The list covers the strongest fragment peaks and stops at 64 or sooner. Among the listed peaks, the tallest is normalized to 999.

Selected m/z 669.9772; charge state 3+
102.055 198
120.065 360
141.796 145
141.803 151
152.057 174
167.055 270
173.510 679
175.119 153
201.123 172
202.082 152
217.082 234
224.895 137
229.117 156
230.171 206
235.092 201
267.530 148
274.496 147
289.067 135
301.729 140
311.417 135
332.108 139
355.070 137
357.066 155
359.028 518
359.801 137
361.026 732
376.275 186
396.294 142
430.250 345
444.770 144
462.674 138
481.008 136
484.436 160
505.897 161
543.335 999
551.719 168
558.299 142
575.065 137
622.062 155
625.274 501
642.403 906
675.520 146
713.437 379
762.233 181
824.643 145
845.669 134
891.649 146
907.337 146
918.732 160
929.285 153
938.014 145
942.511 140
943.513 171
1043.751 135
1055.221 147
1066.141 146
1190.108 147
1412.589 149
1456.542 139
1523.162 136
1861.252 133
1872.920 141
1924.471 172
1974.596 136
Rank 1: [TMT6plex]-EALVANDSENSADLDDT, 0.90
Mods: a TMT 6/10/11-plex tag on the N-terminus | Elemental formula: C78[13C]4H131N20[15N]O37 | Calculated monoisotopic mass: 2006.9119 Da | Precursor error: -1.1 ppm | Explained intensity: 29% | Bond coverage: 7 of 16 | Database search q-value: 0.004 | Protein match: Serine/threonine-protein phosphatase 2A regulatory subunit B'' subunit gamma (PPP2R3C, Q969Q6) | Precursor neutral mass: 2006.910 Da | Order taken from the database: E1-A2, N6-D7, S8-D15
Annotated peaks:
mz,ion
543.335,b3+
642.403,b4+
713.437,b5+
120.065,y1+
430.250,b2+
217.082,y2-H2O+
230.171,tag ion
235.092,y2+
102.055,y1-H2O+
942.511,b7+
332.108,y3-H2O+

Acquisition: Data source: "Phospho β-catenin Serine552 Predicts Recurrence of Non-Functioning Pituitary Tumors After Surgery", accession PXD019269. Material from Homo sapiens was analysed. Experimental condition: material: pituitary tumour tissue; clinical group: non-functioning pituitary tumour; extract: TiO2 phosphopeptide enrichment; tmt channels: non-invasive/non-recurrent (126), invasive (127, 129), recurrent (130); fraction: bRPLC fraction 4. Proteins were digested with trypsin. The fragmentation method was HCD, and the measurements were made on LTQ Orbitrap.